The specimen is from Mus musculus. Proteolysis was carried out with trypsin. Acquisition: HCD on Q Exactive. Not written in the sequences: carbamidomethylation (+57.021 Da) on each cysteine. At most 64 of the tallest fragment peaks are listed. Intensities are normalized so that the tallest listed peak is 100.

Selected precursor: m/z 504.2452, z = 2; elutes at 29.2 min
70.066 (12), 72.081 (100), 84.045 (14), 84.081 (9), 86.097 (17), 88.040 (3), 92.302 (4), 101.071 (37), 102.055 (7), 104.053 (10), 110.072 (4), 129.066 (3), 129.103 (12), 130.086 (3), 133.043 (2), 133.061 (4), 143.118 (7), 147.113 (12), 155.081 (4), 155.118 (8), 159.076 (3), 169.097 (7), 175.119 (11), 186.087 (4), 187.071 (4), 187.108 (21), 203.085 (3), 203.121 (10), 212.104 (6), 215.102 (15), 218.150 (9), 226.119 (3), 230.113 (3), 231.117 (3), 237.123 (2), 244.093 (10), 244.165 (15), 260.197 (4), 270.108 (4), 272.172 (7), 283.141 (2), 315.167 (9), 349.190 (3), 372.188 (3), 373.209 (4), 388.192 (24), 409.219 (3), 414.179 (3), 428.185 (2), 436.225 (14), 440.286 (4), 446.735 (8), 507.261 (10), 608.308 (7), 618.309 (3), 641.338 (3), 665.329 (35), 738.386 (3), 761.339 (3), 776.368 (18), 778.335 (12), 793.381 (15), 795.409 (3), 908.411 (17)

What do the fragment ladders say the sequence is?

Precursor (2+) at m/z 504.2452: neutral mass 1006.476 Da.

y ladder from the C-terminus, baseline water + proton = 19.018:
y1 147.113: +128.095 = K
y2 218.150: +71.037 = A
y3 349.190: +131.040 = M
y4 436.225: +87.035 = S
y5 507.261: +71.036 = A
y6 608.308: +101.047 = T
y7 665.329: +57.021 = G
y8 793.381: +128.052 = Q
y9 908.411: +115.030 = D
Delta (MH+ - last y): 99.07 = V

Peptide matched to the spectrum: VDQGTASMAK, computed mass 1006.475 Da.

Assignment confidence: very strong, 99%
Explained peaks: y(1) = 147.113, y(2) = 218.150, y(3) = 349.190, y(4) = 436.225, y(5) = 507.261, y(6) = 608.308, y(7) = 665.329, y(8) = 793.381, y(9) = 908.411, b(2) = 215.102, y(1)-H2O = 129.103, y(1)-NH3 = 130.086, y(8)-NH3 = 776.368, y(8)-H2O²⁺ = 388.192, a(2) = 187.108, a(3) = 315.167, GT internal = 159.076, QG internal = 186.087, MA internal = 203.085, GTA-H2O internal = 212.104, GTA internal = 230.113, DQ internal = 244.093, imm. V = 72.081, imm. Q-NH3 = 84.045, imm. K-NH3 = 84.081, imm. D = 88.040, imm. Q = 101.071, imm. M = 104.053